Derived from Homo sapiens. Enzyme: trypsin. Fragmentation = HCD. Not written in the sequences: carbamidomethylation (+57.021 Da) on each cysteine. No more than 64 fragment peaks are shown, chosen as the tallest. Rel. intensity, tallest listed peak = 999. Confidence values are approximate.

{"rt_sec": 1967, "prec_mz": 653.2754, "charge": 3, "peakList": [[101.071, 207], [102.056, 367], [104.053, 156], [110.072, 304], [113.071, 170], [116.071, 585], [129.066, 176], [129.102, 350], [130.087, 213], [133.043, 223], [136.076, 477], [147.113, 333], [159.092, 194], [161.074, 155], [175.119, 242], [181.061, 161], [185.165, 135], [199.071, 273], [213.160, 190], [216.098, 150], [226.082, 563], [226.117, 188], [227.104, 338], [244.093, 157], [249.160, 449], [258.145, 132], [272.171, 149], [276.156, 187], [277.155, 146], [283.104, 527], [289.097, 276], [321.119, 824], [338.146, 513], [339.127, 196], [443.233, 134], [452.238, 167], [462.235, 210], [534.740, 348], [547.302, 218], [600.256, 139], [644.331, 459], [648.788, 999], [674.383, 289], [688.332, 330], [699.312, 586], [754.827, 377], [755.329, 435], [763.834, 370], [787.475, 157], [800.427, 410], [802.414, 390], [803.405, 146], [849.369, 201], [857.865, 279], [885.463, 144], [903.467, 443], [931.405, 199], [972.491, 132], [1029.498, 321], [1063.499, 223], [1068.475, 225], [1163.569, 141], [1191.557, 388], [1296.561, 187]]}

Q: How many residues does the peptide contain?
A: Number of residues: 16.

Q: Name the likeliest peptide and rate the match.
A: ENGMETPMHENPEWEK, 0.99

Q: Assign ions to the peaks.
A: 102.06 a1 | 104.05 Imm-M | 110.07 Imm-H | 129.10 y1-H2O | 130.09 y1-NH3 | 147.11 y1 | 159.09 Imm-W | 216.10 a2 | 226.08 b2-H2O | 227.10 int PE | 244.09 b2 | 258.15 y2-H2O | 276.16 y2 | 283.10 b3-H2O | 462.24 y3 | 534.74 y8++ | 600.26 y9++ | 648.79 y10++ | 688.33 y5 | 699.31 y11++ | 754.83 y12-H2O++ | 755.33 y12-H2O++ isotope | 763.83 y12++ | 857.87 y14++ | 1068.48 y8 | 1296.56 y10

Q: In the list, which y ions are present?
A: y1, y2, y3, y5, y8, y9, y10, y11, y12 and y14.

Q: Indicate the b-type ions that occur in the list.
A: b2.

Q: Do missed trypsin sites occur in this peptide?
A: No missed cleavages.

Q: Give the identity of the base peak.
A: The peak at m/z 648.788 comes from y10++, that is, the last 10 residues (PMHENPEWEK), charge 2+.